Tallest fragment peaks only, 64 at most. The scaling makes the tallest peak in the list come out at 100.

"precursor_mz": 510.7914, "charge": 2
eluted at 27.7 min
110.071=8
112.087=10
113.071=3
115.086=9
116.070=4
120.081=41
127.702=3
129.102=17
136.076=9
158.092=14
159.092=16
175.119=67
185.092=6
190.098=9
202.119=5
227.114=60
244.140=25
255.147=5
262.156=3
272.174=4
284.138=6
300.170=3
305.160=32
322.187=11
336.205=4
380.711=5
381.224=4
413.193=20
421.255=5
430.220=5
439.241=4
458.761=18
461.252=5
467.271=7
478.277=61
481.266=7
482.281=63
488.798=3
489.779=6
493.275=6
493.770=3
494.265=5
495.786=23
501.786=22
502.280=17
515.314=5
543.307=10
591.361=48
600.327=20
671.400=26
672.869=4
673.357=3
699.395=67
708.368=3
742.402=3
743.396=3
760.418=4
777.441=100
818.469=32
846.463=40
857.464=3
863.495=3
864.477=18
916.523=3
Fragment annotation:
m/z 112.087: R-NH3 immonium
m/z 120.081: F immonium
m/z 158.092: y_1-NH3
m/z 159.092: W immonium
m/z 175.119: y_1
m/z 227.114: b_2-NH3
m/z 244.140: b_2
m/z 272.174: internal-WL-CO
m/z 300.170: internal-WL
m/z 305.160: y_2-NH3
m/z 322.187: y_2
m/z 380.711: y_6-NH3²⁺
m/z 413.193: b_3-NH3
m/z 421.255: y_3
m/z 430.220: b_3
m/z 458.761: y_7-NH3²⁺
m/z 461.252: y_4-NH3
m/z 467.271: y_7²⁺
m/z 478.277: y_4
m/z 501.786: precursor-H2O²⁺
m/z 502.280: precursor-NH3²⁺
m/z 543.307: b_4
m/z 591.361: y_5
m/z 600.327: b_5
m/z 671.400: a_6
m/z 699.395: b_6
m/z 760.418: y_6-NH3
m/z 777.441: y_6
m/z 818.469: a_7
m/z 846.463: b_7
m/z 916.523: y_7-NH3
Match: SRWLGVFR
Posterior probability: 0.99
Elemental formula: C48H73N15O10
Calculated mass: 1019.5665 Da
Precursor mass error: +1.7 ppm
Bond coverage: 7 of 7
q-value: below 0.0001
Source protein: Ribonuclease R (rnr, B2UQL2)
Position in protein: 163-170
Neutral mass: 1019.568 Da
Order taken from the database: none

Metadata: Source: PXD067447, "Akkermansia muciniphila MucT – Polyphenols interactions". Organism: Akkermansia muciniphila ATCC BAA-835. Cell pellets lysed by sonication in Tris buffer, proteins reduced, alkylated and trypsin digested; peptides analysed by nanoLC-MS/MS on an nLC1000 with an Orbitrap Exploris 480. Digestion: trypsin. Fragmentation: HCD; instrument: Orbitrap Exploris 480.